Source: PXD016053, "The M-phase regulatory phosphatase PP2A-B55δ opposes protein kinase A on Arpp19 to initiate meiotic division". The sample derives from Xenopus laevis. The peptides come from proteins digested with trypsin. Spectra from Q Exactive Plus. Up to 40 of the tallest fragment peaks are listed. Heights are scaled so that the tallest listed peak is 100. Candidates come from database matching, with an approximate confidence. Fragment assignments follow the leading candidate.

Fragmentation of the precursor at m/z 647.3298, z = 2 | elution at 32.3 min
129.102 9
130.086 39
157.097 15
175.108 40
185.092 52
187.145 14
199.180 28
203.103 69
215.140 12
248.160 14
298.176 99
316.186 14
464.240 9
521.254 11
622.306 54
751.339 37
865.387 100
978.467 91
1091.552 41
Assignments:
y1-H2O	129.102
y1-NH3	130.086
a2	175.108
b2-H2O	185.092
int. TI-CO	187.145
b2	203.103
int. TI	215.140
y2	248.160
b3-H2O	298.176
b3	316.186
y4	464.240
y5	521.254
y6	622.306
y7	751.339
y8	865.387
y9	978.467
y10	1091.552
Top hit: TTILNETGSETK, 0.99
Matched intensity: 94%
Bonds covered: 8 of 11
Precursor neutral mass: 1292.645 Da
Order not shown by the fragments: S9-E10, T11-K12